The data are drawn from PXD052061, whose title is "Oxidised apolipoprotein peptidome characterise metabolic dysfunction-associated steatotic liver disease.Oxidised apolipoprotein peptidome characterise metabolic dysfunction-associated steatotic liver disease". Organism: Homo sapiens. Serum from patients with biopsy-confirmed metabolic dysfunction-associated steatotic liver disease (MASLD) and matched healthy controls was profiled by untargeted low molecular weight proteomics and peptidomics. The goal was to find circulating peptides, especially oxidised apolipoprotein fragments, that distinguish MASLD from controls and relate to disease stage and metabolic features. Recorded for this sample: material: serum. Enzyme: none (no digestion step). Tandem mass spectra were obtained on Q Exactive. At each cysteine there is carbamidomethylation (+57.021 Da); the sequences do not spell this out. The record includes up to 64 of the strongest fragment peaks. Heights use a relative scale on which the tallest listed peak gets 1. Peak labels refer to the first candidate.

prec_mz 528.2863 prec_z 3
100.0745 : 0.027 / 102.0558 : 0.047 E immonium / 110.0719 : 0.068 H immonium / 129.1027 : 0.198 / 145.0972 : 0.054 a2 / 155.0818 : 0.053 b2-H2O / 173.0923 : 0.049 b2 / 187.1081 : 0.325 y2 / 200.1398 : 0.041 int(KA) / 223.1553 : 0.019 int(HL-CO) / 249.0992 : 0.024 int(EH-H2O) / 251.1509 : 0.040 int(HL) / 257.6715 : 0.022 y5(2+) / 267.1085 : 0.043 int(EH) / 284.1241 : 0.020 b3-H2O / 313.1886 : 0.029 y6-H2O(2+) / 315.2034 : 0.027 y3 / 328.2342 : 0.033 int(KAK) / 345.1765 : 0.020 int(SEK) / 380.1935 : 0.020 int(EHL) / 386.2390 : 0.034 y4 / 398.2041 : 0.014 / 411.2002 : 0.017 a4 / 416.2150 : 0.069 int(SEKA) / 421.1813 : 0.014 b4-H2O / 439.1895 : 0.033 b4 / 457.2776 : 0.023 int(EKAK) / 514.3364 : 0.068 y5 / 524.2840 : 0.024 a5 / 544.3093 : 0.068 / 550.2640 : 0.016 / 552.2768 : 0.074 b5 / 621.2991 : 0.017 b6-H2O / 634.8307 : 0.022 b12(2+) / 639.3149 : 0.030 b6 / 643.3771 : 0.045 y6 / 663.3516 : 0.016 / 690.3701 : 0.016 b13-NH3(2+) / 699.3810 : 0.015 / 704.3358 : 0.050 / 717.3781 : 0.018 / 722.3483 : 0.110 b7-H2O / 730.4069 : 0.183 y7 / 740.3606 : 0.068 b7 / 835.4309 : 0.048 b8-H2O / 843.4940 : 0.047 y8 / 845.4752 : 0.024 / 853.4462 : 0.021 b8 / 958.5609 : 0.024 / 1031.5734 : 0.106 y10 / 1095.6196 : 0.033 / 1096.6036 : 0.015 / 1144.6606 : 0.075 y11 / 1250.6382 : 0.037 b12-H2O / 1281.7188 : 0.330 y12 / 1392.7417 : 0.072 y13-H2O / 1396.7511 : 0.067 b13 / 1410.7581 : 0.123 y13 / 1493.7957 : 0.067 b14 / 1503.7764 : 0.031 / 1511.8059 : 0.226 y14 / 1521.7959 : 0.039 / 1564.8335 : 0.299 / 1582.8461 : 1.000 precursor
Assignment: ATEHLSTLSEKAKPA - near certain
PTMs: none | Formula: C68H115N19O24 | Mass error: +0.5 ppm | Matched intensity: 82% | Bonds covered: 14 of 14 | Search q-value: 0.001 | Taxon: Homo sapiens | Observed mass: 1581.837 Da | Stretches of unproven order: none